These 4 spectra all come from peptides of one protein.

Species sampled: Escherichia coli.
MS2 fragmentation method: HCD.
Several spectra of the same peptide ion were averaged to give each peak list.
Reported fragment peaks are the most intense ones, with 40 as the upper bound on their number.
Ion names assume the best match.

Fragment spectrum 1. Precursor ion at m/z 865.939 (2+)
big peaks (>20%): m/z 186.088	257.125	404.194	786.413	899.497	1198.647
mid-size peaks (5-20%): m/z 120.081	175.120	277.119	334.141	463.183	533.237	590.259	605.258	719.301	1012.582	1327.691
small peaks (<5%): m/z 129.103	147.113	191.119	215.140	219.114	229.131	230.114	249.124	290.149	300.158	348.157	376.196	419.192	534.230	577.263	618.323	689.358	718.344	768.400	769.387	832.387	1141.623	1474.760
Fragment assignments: 120.081 (imm F), 175.120 (y1), 186.088 (b2), 191.119 (int AF-CO), 219.114 (int AF), 229.131 (a3), 249.124 (int FE-CO), 257.125 (b3), 277.119 (int FE), 290.149 (y2), 300.158 (int GEL), 334.141 (int FEG), 348.157 (int AFE), 376.196 (a4), 404.194 (b4), 419.192 (int AAFE), 463.183 (int FEGE), 533.237 (b5), 590.259 (b6), 618.323 (y5), 689.358 (y6), 719.301 (b7), 768.400 (y7-H2O), 769.387 (y7-NH3), 786.413 (y7), 832.387 (b8), 899.497 (y8), 1012.582 (y9), 1141.623 (y10), 1198.647 (y11), 1327.691 (y12), 1474.760 (y13)
Candidate: (carb)-AAAFEGELIPASQIDR
Confidence: confident
Next best: n/a

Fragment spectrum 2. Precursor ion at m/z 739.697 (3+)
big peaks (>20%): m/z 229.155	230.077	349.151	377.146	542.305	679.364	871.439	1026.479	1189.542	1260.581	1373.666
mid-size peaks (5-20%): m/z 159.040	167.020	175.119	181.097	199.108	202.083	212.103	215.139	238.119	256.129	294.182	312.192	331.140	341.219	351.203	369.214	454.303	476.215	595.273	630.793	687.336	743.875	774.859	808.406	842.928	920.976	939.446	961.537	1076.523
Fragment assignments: 159.040 (b1), 175.119 (y1), 181.097 (int PT-H2O), 199.108 (int PT), 202.083 (a2), 215.139 (int TL), 230.077 (b2), 238.119 (int GPT-H2O), 256.129 (int GPT), 294.182 (int PTL-H2O), 312.192 (int PTL), 349.151 (a3), 369.214 (int GPTL), 377.146 (b3), 476.215 (b4), 542.305 (y6), 595.273 (y11²⁺), 630.793 (y12²⁺), 679.364 (y7), 687.336 (y13²⁺), 743.875 (y14²⁺), 808.406 (y8), 842.928 (y16²⁺), 871.439 (y17²⁺), 920.976 (y18²⁺), 939.446 (y9), 1026.479 (y10), 1189.542 (y11), 1260.581 (y12), 1373.666 (y13)
Candidate: (carb)-DAFVGPTLIAYSMEHPGAAAR
Confidence: confident
Next best: n/a

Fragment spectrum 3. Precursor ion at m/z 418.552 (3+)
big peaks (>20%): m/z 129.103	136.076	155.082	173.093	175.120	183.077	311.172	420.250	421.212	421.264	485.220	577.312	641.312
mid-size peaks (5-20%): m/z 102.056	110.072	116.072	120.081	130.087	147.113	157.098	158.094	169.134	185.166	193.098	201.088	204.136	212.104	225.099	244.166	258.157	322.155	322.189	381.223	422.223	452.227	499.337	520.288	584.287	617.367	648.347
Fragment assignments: 102.056 (imm E), 120.081 (b3-H2O²⁺), 136.076 (imm Y), 158.094 (y1-NH3), 175.120 (y1), 258.157 (y2-CH4SO), 322.155 (y2), 485.220 (y3), 520.288 (y4-CH4SO), 577.312 (y5-CH4SO), 584.287 (y4), 641.312 (y5), 648.347 (y6-CH4SO)
Candidate: KAGREAGVYM(ox)R
Confidence: confident
Next best: n/a

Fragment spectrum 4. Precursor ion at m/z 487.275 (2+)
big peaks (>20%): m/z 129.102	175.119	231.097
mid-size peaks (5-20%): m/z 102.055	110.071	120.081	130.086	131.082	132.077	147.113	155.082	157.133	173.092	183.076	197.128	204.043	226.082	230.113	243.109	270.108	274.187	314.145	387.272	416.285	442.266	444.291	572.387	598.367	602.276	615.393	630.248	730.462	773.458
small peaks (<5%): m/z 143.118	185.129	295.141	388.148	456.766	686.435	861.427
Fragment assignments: 102.055 (a1), 173.092 (a2), 175.119 (y1), 183.076 (b2-H2O), 230.113 (int ASA), 270.108 (b3-H2O), 274.187 (y2), 387.272 (y3), 598.367 (y5-NH3), 615.393 (y5), 686.435 (y6), 773.458 (y7)
Candidate: EASAGK(carb)LVR
Confidence: confident
Next best: n/a

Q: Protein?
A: Large ribosomal subunit protein uL10 (rplJ, P0A7J3).

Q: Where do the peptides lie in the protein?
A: KAGREAGVYMR (43-53), DAFVGPTLIAYSMEHPGAAAR (74-94), AAAFEGELIPASQIDR (110-125), EASAGKLVR (145-153).

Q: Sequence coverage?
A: Covered: 57 of 165 residues = 35%.